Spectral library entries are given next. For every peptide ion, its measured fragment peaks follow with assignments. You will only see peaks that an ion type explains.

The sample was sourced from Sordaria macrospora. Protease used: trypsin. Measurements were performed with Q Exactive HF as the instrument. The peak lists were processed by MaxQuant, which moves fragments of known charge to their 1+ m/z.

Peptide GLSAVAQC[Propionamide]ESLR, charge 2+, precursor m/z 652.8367
101.072 4 imm Q
131.082 7 internal-SA-CO
141.067 4 internal-SA-H2O
143.118 80 a(2)+
158.093 4 y(1)-NH3+
159.077 19 internal-SA
171.113 47 b(2)+
175.119 19 y(1)+
240.135 45 b(3)-H2O+
242.149 5 internal-AVA
258.146 32 b(3)+
311.171 50 b(4)-H2O+
329.182 16 b(4)+
375.234 14 y(3)+
410.241 3 b(5)-H2O+
428.249 5 b(5)+
504.278 4 y(4)+
678.323 24 y(5)+
806.382 29 y(6)+
877.421 100 y(7)+
976.493 29 y(8)+
1134.554 5 y(10)+
Confidence: probable

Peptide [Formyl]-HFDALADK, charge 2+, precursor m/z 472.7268
84.081 55 imm K-NH3
86.097 100 imm L/I
110.072 88 imm H
120.082 11 imm F
129.103 58 y(1)-H2O+
130.087 36 y(1)-NH3+
147.114 60 y(1)+
166.062 76 b(1)+
262.140 16 y(2)+
428.159 7 b(3)+
499.190 13 b(4)+
Confidence: probable

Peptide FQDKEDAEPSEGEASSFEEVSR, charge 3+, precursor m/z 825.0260
175.120 24 y(1)+
185.092 30 internal-PS
186.093 5 internal-PS M+1
187.072 30 internal-DA
199.072 3 internal-SE-H2O
201.087 17 internal-AE
209.092 3 internal-EP-H2O
216.099 4 internal-QD-CO
217.082 11 internal-SE
227.103 4 internal-EP
244.094 4 internal-QD
244.131 3 internal-DK
245.124 4 y(2)-NH3+
258.109 14 internal-GEA
259.108 17 b(2)-NH3+
262.151 27 y(2)+
274.103 14 internal-SEG
276.134 30 b(2)+
277.118 3 internal-FE
296.125 30 internal-EPS-H2O
298.104 14 internal-EDA-H2O
314.136 24 internal-EPS
316.116 6 internal-EDA
361.220 32 y(3)+
371.155 15 internal-PSEG
391.162 13 b(3)+
490.264 30 y(4)+
500.197 23 internal-PSEGE
571.235 12 internal-PSEGEA
619.306 33 y(5)+
630.281 4 b(5)-H2O+
648.301 11 b(5)+
763.330 9 b(6)+
766.373 39 y(6)+
834.358 14 b(7)+
853.406 65 y(7)+
940.442 100 y(8)+
945.400 3 b(8)-H2O+
946.390 4 b(8)-NH3+
963.406 64 b(8)+
1011.477 84 y(9)+
1140.518 14 y(10)+
1197.534 46 y(11)+
Confidence: confident